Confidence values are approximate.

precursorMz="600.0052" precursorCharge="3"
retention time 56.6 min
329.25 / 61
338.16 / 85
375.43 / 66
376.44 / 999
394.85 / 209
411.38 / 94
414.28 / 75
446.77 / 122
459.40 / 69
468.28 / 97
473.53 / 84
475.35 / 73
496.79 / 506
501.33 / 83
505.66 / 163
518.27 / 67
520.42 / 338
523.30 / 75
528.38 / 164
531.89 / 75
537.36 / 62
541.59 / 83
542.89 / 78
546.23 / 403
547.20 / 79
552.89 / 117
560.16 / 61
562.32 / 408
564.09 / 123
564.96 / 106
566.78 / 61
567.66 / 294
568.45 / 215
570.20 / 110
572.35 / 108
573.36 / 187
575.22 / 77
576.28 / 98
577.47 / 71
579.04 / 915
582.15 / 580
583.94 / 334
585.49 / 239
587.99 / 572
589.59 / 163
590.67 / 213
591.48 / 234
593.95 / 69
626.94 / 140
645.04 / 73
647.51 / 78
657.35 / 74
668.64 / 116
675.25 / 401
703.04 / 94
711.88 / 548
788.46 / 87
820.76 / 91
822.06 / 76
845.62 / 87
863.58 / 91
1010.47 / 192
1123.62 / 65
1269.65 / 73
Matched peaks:
  376.44 y1
  546.23 y2
  788.46 y4
  394.85 y4++
  468.28 y5++
  587.99 b3
  1010.47 b7
  505.66 b7++
  626.94 b9++
  711.88 b10++
  570.20 b3-H2O
  496.79 b7-H2O++
  703.04 b10-H2O++
  560.16 a3
  338.16 y3++ or b4++
  562.32 y7++ or b8++
  675.25 y3 or b4
  593.95 p-H2O+++
  547.20 y2 M+1
Best match: [TMT6plex]-QTESTSFLEK[Acetyl]K[TMT6plex]
Estimated confidence: firm, 99%
Other possibilities: none
Chemical formula: C74[13C]8H134N16[15N]2O26
Theoretical neutral mass: 1796.9926 Da
Backbone bonds with an ion: 5 of 10
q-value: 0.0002
Protein match: Proteasome subunit alpha type-6 (PSMA6, P60900)
Species: Homo sapiens
Observed mass: 1796.994 Da

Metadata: Sampled organism(s): Homo sapiens. Sample details: material: cells; health: high grade serous ovarian cancer; extract: acetyl-lysine peptide enrichment (acetylome); multiplexed conditions: cell line pairs (platinum-sensitive and resistant), carboplatin 8 h, 24 h or vehicle, plus bridge channel. Peptides were generated by digestion with trypsin. The peptide ions were fragmented by CID; the mass spectrometer was Orbitrap Fusion. Low-resolution MS/MS; allow 0.5 m/z on fragment masses.